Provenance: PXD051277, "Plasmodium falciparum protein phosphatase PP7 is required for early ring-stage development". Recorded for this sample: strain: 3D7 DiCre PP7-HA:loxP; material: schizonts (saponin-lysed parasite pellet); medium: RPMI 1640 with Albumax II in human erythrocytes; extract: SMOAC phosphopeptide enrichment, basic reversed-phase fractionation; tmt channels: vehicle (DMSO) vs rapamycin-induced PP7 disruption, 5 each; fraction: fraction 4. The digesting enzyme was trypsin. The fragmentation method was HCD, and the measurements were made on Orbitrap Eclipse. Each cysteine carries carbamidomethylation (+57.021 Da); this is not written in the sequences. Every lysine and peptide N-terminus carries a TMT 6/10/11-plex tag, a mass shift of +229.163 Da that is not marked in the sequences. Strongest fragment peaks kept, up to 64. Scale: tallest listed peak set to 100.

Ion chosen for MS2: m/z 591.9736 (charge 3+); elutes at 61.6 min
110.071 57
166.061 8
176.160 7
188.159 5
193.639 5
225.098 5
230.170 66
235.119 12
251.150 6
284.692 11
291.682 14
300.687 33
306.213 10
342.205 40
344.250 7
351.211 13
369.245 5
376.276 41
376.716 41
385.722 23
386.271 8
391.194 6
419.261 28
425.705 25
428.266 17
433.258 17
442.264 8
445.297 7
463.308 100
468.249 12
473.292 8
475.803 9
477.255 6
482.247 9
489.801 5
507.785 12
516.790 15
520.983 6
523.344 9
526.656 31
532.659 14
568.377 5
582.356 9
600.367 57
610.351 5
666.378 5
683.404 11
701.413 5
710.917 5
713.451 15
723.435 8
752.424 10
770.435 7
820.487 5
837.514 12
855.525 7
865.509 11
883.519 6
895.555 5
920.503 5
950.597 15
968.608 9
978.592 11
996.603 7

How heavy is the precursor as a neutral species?
M = (m/z − 1.00728) × 3 = 1772.899 Da.

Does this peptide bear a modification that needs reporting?
Yes. The peptide carries the following: phosphorylation on S3 and phosphorylation on S5.

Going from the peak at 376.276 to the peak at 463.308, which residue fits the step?
Spacing 87.032 -> serine (S), residue mass 87.032.

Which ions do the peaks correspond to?
* 110.07 = imm H
* 193.64 = b1²⁺
* 225.10 = int(HS)
* 230.17 = tag ion
* 251.15 = int(IH)
* 284.69 = b3-H3PO4²⁺
* 291.68 = y3-H2O²⁺
* 300.69 = y3²⁺
* 342.21 = b4-H3PO4²⁺
* 376.28 = y1
* 386.27 = b1
* 391.19 = b4²⁺
* 425.71 = b5-H3PO4²⁺
* 445.30 = y2-H2O
* 463.31 = y2
* 482.25 = b6-H3PO4²⁺
* 568.38 = b3-H3PO4
* 582.36 = y3-H2O
* 600.37 = y3
* 683.40 = b4-H3PO4
* 713.45 = y4
* 895.56 = y6-H3PO4

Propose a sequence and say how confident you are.
RLS[+79.9663]DS[+79.9663]IIHSK (99%)